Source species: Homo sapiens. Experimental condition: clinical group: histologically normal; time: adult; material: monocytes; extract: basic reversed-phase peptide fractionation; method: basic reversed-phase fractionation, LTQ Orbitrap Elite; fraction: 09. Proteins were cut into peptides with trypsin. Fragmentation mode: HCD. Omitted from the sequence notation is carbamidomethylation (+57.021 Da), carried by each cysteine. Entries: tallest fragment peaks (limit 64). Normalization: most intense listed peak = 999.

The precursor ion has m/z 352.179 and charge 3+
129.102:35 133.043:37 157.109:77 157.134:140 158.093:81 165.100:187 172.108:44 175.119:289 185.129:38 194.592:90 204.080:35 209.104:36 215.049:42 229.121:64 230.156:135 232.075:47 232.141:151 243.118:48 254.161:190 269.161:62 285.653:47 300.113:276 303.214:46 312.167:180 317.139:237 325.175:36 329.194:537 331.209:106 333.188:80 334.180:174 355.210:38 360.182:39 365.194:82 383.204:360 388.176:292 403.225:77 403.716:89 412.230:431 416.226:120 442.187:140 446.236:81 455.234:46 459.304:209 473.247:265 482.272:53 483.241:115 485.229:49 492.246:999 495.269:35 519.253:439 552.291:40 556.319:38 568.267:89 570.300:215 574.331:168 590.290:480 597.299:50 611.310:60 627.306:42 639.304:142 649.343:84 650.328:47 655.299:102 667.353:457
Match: ACRPPGSPGR - 99%
PTMs: only the fixed ones | Molecular formula: C42H71N17O13S | Explained intensity: 63% | Source protein: Protein phosphatase 1 regulatory subunit 3D (PPP1R3D, O95685) | Taxon: Homo sapiens
Ions assigned:
Imm-C(cam)	133.043
y1-H2O	157.109
y1-NH3	158.093
y3^2+	165.100
y1	175.119
b3^2+	194.592
a2	204.080
b2	232.075
y2	232.141
b4^2+	243.118
internal RP	254.161
y6^2+	285.653
y3-NH3	312.167
internal CR	317.139
y7-H2O^2+	325.175
y3	329.194
y7^2+	334.180
a3	360.182
b3	388.176
y8-H2O^2+	403.225
y8-NH3^2+	403.716
y8^2+	412.230
y4	416.226
y5-H2O	455.234
y5	473.247
y9-H2O^2+	483.241
b4	485.229
y9^2+	492.246
y6-H2O	552.291
y6	570.300
a6	611.310
b6	639.304
y7-H2O	649.343
y7-NH3	650.328
y7	667.353